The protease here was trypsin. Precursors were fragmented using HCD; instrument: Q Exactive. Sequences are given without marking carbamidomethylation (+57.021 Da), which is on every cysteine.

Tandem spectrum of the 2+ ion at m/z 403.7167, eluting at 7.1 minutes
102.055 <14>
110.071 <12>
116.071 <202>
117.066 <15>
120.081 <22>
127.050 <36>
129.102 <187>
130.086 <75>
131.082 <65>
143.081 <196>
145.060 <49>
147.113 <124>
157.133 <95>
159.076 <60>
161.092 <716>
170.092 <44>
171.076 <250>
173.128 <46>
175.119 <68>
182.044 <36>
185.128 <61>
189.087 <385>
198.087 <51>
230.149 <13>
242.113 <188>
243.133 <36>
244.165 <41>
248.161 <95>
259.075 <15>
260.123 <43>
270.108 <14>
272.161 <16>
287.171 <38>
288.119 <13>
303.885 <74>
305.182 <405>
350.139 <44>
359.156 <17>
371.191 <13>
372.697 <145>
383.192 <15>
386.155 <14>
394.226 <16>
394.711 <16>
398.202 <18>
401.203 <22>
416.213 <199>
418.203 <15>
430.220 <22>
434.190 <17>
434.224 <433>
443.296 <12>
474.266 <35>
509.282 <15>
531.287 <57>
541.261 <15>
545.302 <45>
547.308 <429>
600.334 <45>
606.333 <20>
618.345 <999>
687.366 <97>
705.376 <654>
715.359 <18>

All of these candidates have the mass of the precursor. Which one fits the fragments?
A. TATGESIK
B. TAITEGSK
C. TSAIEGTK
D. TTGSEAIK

C, TSAIEGTK.

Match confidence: near certain
Peak assignments:
102.055  Imm-E
129.102  y1-H2O
130.086  y1-NH3
131.082  int. SA-CO
147.113  y1
157.133  int. AI-CO
159.076  int. SA
161.092  a2
171.076  b2-H2O
185.128  int. AI
189.087  b2
230.149  y2-H2O
242.113  b3-H2O
243.133  int. IE
248.161  y2
260.123  b3
270.108  int. EGT-H2O
272.161  int. SAI
287.171  y3-H2O
288.119  int. EGT
305.182  y3
371.191  int. AIEG
394.711  precursor-H2O^2
401.203  int. SAIE
416.213  y4-H2O
434.224  y4
541.261  b6-H2O
547.308  y5
600.334  y6-H2O
618.345  y6
687.366  y7-H2O
705.376  y7